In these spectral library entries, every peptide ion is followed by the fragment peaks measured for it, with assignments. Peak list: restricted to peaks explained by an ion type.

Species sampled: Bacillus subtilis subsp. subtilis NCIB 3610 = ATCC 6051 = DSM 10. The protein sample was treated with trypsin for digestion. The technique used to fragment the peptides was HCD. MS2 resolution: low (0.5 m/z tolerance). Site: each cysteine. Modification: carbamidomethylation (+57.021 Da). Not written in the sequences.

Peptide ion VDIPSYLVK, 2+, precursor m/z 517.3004
215.13, 0.270 = b2
246.15, 0.047 = y2
300.20, 0.023 = a3
328.14, 0.034 = b3
353.83, 0.184 = y6++
359.24, 0.059 = y3
410.40, 0.060 = y7++
522.25, 0.038 = y4
609.26, 0.078 = y5
610.46, 0.023 = y5 iso1
688.28, 0.025 = y6-H2O
706.34, 1.000 = y6
707.33, 0.292 = y6 iso1
819.40, 0.167 = y7
820.54, 0.057 = y7 iso1
934.51, 0.148 = y8
935.53, 0.052 = y8 iso1
Match confidence: firm

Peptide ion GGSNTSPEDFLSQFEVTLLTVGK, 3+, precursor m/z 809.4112
204.10, 0.597 = y2
298.14, 0.145 = b4-H2O
303.21, 0.560 = y3
399.05, 0.235 = b5-H2O
404.23, 0.925 = y4
405.25, 0.225 = y4 iso1
417.12, 0.252 = b5
486.10, 0.609 = b6-H2O
504.11, 0.328 = b6
517.23, 0.684 = y5
518.28, 0.156 = y5 iso1
587.92, 0.218 = b12-H2O++
630.36, 0.495 = y6
731.38, 1.000 = y7
732.46, 0.421 = y7 iso1
830.46, 0.985 = y8
831.60, 0.539 = y8 iso1
845.24, 0.228 = b9
959.51, 0.764 = y9
960.53, 0.480 = y9 iso1
974.35, 0.152 = b10-H2O
975.32, 0.273 = b10-NH3
976.36, 0.140 = b10-NH3 iso1
992.21, 0.198 = b10
1089.55, 0.147 = y10-NH3
1106.53, 0.653 = y10
Match confidence: firm